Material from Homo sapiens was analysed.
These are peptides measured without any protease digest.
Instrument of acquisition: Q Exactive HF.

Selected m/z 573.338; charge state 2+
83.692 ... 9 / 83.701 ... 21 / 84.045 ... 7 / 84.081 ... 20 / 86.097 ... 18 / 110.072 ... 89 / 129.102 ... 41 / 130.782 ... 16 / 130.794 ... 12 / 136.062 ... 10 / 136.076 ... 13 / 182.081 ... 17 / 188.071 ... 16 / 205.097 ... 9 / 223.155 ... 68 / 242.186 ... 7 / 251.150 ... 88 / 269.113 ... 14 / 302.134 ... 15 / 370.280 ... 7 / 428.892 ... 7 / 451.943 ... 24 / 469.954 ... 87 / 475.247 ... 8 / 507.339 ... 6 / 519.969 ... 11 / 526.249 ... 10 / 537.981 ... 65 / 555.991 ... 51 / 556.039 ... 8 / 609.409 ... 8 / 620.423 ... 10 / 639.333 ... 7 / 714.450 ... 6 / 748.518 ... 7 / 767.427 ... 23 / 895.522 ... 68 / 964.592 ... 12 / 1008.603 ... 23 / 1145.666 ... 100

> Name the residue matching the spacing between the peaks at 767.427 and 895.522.
The distance between the peaks is 128.095, which fits the residue mass of lysine (K), 128.095.

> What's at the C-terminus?
Tyrosine (Y)

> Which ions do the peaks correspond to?
84.045 is imm. E-H2O, 84.081 is imm. K-NH3, 86.097 is imm. L/I, 110.072 is imm. H, 136.076 is imm. Y, 182.081 is y1, 223.155 is a2, 242.186 is internal LK, 251.150 is b2, 269.113 is y2, 370.280 is internal LKK, 507.339 is b4, 526.249 is y4, 620.423 is b5, 639.333 is y5, 748.518 is b6, 767.427 is y6, 895.522 is y7, 964.592 is b8, 1008.603 is y8, 1145.666 is precursor

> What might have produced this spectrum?
HLKKLKESY
Confidence: 99%

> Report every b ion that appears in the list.
b2, b4, b5, b6 and b8.